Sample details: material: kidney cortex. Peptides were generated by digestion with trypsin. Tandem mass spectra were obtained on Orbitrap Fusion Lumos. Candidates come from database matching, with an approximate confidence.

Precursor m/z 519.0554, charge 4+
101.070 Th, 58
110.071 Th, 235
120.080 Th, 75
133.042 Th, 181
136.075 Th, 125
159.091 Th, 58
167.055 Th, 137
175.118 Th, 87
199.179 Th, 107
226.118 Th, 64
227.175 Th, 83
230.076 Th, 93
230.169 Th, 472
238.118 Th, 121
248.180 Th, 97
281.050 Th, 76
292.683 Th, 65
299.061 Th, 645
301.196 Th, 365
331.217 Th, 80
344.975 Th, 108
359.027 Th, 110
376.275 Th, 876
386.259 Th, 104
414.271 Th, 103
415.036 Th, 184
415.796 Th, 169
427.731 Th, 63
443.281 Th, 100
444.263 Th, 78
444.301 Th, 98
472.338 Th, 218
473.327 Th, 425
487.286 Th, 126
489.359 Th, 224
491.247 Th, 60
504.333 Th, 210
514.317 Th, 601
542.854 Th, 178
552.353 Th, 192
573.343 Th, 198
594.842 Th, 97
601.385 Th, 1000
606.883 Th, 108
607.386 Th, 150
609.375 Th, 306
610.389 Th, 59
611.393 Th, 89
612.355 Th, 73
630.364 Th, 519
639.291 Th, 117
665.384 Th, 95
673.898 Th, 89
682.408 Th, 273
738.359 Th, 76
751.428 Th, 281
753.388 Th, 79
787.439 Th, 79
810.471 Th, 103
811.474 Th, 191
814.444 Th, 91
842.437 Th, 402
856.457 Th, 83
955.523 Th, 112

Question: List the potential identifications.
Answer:
  (tmt)-TLEGPENC(cam)LK(tmt)PK(tmt) [confident, 99%]

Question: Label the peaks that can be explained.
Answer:
mz,ion
376.275,y1
473.327,y2
415.796,y3 2+
472.338,y4 2+
552.353,y5 2+
609.375,y6 2+
673.898,y7 2+
331.217,b1
444.301,b2
573.343,b3
630.364,b4
856.457,b6
665.384,y7-NH3 2+
612.355,b4-H2O
133.042,Imm-C(cam)
230.169,tag ion
Likely interfering peptide: (tmt)-NVAPAC(cam)LPQK(tmt) (3+), giving b2 443.281, y2 504.333, b3 514.317, y3 601.385, b5 682.408, b6 842.437, b7 955.523